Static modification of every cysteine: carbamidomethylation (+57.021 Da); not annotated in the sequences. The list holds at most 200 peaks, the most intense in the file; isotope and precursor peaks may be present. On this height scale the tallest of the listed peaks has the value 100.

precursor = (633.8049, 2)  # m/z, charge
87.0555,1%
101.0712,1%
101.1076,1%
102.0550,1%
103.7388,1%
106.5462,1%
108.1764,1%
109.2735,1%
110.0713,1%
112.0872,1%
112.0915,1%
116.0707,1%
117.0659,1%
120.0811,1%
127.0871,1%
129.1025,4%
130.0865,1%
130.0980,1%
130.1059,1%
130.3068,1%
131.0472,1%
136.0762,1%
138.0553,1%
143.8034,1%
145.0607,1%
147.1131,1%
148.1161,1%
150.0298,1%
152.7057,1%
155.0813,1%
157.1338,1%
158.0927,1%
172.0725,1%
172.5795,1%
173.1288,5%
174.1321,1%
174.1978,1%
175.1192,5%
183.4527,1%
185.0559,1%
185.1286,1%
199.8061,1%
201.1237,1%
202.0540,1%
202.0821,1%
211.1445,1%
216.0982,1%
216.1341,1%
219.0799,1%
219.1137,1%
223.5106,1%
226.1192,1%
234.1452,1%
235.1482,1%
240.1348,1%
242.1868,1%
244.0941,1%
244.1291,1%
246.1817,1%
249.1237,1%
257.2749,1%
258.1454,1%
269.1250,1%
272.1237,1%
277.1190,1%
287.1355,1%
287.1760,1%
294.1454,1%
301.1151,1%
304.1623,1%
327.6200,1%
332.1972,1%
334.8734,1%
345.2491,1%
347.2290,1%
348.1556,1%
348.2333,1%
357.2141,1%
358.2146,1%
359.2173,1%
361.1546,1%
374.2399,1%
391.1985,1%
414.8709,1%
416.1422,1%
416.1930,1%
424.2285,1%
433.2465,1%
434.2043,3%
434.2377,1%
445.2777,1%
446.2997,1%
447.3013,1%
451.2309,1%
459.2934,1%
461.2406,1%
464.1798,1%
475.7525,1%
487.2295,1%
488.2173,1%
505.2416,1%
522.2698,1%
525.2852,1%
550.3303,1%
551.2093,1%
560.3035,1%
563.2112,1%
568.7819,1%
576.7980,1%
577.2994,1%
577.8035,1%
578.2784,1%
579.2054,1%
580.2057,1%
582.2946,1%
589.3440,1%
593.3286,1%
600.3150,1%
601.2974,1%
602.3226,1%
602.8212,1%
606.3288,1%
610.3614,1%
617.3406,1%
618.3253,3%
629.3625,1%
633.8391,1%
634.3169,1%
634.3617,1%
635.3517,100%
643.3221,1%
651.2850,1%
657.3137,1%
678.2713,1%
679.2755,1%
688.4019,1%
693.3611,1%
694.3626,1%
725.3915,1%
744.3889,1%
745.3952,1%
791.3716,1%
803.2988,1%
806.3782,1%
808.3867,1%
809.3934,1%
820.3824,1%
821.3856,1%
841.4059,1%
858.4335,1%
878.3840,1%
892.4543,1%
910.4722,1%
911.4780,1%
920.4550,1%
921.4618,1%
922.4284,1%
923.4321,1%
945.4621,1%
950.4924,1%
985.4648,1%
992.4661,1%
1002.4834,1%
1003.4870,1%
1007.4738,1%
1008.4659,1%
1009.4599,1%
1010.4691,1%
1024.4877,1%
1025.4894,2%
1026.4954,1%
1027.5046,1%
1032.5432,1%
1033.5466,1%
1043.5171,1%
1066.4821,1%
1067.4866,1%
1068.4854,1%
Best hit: SLGSNN[+0.9840]SM[+15.9949]NVVK [0.98]
Theoretical neutral mass: 1265.5922 Da
Intensity explained: 14%
Neutral mass: 1265.595 Da
Residues the ladder does not order: S1-L2
Annotated peaks:
173.1288	a(2)
129.1025	y(1)-H2O
1066.4821	y(10)
201.1237	b(2)
147.1131	y(1)
1002.4834	y(10)-CH4SO
693.3611	y(6)
1067.4866	y(10) isotope
808.3867	y(7)
258.1454	b(3)
1003.4870	y(10)-CH4SO isotope
130.1059	y(1)-H2O isotope
246.1817	y(2)
694.3626	y(6) isotope
1009.4599	y(9)
130.0865	y(1)-NH3
744.3889	y(7)-CH4SO
922.4284	y(8)
174.1321	a(2) isotope
809.3934	y(7) isotope
923.4321	y(8) isotope
629.3625	y(6)-CH4SO
858.4335	y(8)-CH4SO
1010.4691	y(9) isotope
87.0555	imm(N)
606.3288	y(5)
745.3952	y(7)-CH4SO isotope
945.4621	y(9)-CH4SO
459.2934	y(4)
345.2491	y(3)
1068.4854	y(10) 2nd isotope
240.1348	b(3)-H2O
361.1546	internal M[+15.9949]NV
148.1161	y(1) isotope
101.1076	imm(K)

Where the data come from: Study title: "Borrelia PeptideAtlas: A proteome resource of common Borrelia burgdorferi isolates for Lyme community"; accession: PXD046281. Material from Borreliella burgdorferi was analysed. The sample: run type: fraction series; strain: B31-5A4; extract: total proteome, high pH reversed-phase fractionation; fraction: fraction 10.